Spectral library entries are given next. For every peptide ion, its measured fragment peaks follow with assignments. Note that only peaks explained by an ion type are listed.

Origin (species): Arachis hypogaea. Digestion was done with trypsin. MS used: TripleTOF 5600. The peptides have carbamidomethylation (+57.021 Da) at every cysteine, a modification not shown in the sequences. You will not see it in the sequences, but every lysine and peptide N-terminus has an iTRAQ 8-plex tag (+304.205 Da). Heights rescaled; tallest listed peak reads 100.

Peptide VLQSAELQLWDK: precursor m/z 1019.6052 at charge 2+
1. [159.0934, 5] W immonium
2. [305.2108, 26] tag ion
3. [376.2810, 11] a1+
4. [404.2796, 100] b1+
5. [451.3152, 71] y1+
6. [517.3620, 40] b2+
7. [566.3372, 15] y2+
8. [617.4315, 7] a3+
9. [645.4194, 28] b3+
10. [714.4453, 6] b4-H2O+
11. [732.4642, 7] b4+
12. [752.4023, 19] y10-H2O++
13. [752.4283, 26] y3+
14. [785.4698, 4] b5-H2O+
15. [803.4998, 5] b5+
16. [865.5226, 11] y4+
17. [932.5232, 33] b6+
18. [975.5588, 5] y5-H2O+
19. [993.5637, 7] y5+
20. [1010.5751, 8] prec-H2O++
21. [1045.6293, 20] b7+
22. [1106.6595, 9] y6+
23. [1173.6741, 31] b8+
24. [1235.7036, 6] y7+
25. [1286.7792, 13] b9+
26. [1393.7441, 13] y9+
27. [1472.8378, 5] b10+
Estimated probability: 99%

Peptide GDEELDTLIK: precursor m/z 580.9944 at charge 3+
1. [362.2306, 15] b1+
2. [451.3165, 100] y1+
3. [477.2615, 62] b2+
4. [564.3954, 65] y2+
5. [578.3138, 7] a3+
6. [606.2939, 36] b3+
7. [677.4855, 9] y3+
8. [707.3506, 16] a4+
9. [735.3395, 90] b4+
10. [820.4357, 10] a5+
11. [848.4376, 9] b5+
12. [963.4717, 21] b6+
13. [1046.4799, 23] b7-H2O+
14. [1064.5118, 10] b7+
Estimated probability: 99%

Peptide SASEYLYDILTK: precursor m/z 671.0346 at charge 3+
1. [136.0771, 73] Y immonium
2. [201.1240, 8] internal DI-CO
3. [229.1179, 4] internal DI
4. [279.0952, 10] internal YD
5. [305.2132, 10] tag ion
6. [392.2418, 16] b1+
7. [445.2750, 6] b2-H2O+
8. [451.3172, 45] y1+
9. [463.2782, 16] b2+
10. [532.3022, 8] b3-H2O+
11. [552.3655, 46] y2+
12. [661.3371, 8] b4-H2O+
13. [665.4420, 20] y3+
14. [679.3567, 100] b4+
15. [814.4254, 7] a5+
16. [842.4156, 80] b5+
17. [893.5650, 6] y5+
18. [955.4966, 25] b6+
19. [1233.5966, 45] b8+
Estimated probability: 99%

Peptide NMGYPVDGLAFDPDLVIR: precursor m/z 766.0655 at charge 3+
1. [136.0764, 16] Y immonium
2. [169.1345, 12] internal PV-CO
3. [175.1179, 10] y1+
4. [197.1287, 4] internal PV
5. [213.0873, 12] internal DP
6. [271.1738, 3] y2-NH3+
7. [286.1412, 4] internal DGL
8. [288.2036, 3] y2+
9. [312.1572, 13] internal PVD
10. [326.1724, 13] internal PDL
11. [328.1151, 4] internal DPD
12. [369.1805, 12] internal PVDG
13. [387.2725, 3] y3+
14. [391.2607, 2] a1+
15. [419.2544, 26] b1+
16. [425.2424, 7] internal PDLV
17. [441.1989, 3] internal DPDL
18. [500.3586, 33] y4+
19. [522.2936, 4] a2+
20. [550.3020, 6] b2+
21. [607.3158, 53] b3+
22. [615.3911, 3] y5+
23. [695.4097, 3] y6-NH3+
24. [712.4353, 100] y6+
25. [770.3836, 69] b4+
26. [827.4615, 7] y7+
27. [966.5086, 4] b6+
28. [974.5318, 10] y8+
29. [1045.5792, 7] y9+
30. [1081.5148, 3] b7+
31. [1138.5634, 12] b8+
32. [1215.6847, 3] y11+
33. [1330.7178, 3] y12+
Estimated probability: 99%